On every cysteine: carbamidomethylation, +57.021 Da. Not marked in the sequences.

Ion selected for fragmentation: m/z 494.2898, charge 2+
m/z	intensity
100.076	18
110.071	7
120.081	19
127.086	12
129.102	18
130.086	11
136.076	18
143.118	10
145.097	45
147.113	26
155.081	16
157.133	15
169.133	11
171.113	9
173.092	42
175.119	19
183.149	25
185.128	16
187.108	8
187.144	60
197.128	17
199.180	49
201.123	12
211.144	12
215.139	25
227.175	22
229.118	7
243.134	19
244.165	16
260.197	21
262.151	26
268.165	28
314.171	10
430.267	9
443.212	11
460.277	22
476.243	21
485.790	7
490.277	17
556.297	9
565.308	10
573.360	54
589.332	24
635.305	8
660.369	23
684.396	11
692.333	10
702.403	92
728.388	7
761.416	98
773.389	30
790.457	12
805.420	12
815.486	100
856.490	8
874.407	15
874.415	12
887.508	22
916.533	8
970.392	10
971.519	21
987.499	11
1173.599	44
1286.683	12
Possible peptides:
  ATLQ[Deamidated]LAEIK (prob. 0.99)
Formula: C44H78N10O15; Theoretical neutral mass: 986.5648 Da; Mass error: +0.2 ppm; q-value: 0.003; Precursor neutral mass: 986.565 Da; Stretches of unproven order: A6-E7
Peak labels: 129.102: y1-H2O+; 130.086: y1-NH3+; 145.097: a2+; 147.113: y1+; 155.081: b2-H2O+; 173.092: b2+; 260.197: y2+; 268.165: b3-H2O+; 314.171: internal-Q[Deamidated]LA; 443.212: internal-Q[Deamidated]LAE; 460.277: y4+; 573.360: y5+; 684.396: y6-H2O+; 702.403: y6+; 728.388: b7+; 815.486: y7+; 916.533: y8+

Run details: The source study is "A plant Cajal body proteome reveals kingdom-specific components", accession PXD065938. Material from Nicotiana benthamiana was analysed. Sample conditions: material: leaf nuclear fractions and isolated Cajal bodies; extract: fluorescence-activated sorted nuclei and particles, crosslink reversed; method: label-free, Orbitrap Exploris 480, top20 HCD; pooled peak list. Peptides were generated by digestion with trypsin. Fragments with a clear isotope pattern were recalculated as singly charged ions.